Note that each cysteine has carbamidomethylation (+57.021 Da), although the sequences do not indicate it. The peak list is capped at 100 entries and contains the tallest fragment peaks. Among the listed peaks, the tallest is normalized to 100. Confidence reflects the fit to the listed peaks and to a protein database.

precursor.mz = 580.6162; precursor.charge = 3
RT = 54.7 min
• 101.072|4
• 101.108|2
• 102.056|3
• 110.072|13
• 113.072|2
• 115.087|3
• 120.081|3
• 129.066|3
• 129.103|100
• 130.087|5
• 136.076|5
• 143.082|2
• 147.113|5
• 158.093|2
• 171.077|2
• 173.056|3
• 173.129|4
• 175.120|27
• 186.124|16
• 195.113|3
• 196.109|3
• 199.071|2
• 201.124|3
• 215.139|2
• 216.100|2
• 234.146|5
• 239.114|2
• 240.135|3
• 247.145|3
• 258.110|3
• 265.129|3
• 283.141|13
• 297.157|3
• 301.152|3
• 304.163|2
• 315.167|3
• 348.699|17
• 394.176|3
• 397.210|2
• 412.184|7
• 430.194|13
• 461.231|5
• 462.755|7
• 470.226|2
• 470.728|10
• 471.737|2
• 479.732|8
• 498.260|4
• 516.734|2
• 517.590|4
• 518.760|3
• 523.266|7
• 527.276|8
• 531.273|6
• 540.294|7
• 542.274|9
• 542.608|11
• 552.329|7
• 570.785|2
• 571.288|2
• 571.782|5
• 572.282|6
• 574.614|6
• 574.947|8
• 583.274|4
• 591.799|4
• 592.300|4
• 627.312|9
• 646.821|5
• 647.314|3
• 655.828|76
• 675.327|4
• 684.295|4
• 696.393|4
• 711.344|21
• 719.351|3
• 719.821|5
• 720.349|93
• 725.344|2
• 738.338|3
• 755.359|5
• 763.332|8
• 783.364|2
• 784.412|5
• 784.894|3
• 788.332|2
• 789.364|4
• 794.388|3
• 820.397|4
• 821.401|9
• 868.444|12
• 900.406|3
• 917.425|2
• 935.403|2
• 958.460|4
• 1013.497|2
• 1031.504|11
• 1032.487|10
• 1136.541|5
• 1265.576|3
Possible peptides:
- DGKEGAEEIDRHVER 99%
Calculated monoisotopic mass: 1738.8234 Da
Error: +1.9 ppm
Matched intensity: 55%
Cleavages seen: 12 of 14
Taxon: Homo sapiens
Stretches of unproven order: I9-D10, H12-V13
Peaks accounted for:
m/z 101.072: int(GA-CO)
m/z 101.108: imm(K)
m/z 102.056: imm(E)
m/z 110.072: imm(H)
m/z 129.066: int(GA)
m/z 158.093: y1-NH3
m/z 173.056: b2
m/z 175.120: y1
m/z 186.124: int(GK)
m/z 258.110: int(EGA)
m/z 283.141: b3-H2O
m/z 297.157: int(GKE-H2O)
m/z 301.152: b3
m/z 304.163: y2
m/z 315.167: int(GKE)
m/z 348.699: y5++
m/z 397.210: y6-H2O++
m/z 412.184: b4-H2O
m/z 430.194: b4
m/z 462.755: y7++
m/z 518.760: y8-NH3++
m/z 523.266: y4-NH3
m/z 527.276: y8++
m/z 540.294: y4
m/z 542.274: y14+++
m/z 542.608: y14+++ iso1
m/z 574.614: p-H2O+++
m/z 574.947: p-NH3+++
m/z 591.799: y9++
m/z 592.300: y9++ iso1
m/z 627.312: y10++
m/z 646.821: y11-H2O++
m/z 647.314: y11-NH3++
m/z 655.828: y11++
m/z 696.393: y5
m/z 711.344: y12-H2O++
m/z 720.349: y12++
m/z 783.364: b14++
m/z 794.388: y6-NH3

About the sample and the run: Biological source: Homo sapiens. Experimental condition: material: cell line; strain: PEO1. Digested with trypsin. The method of fragmentation was HCD.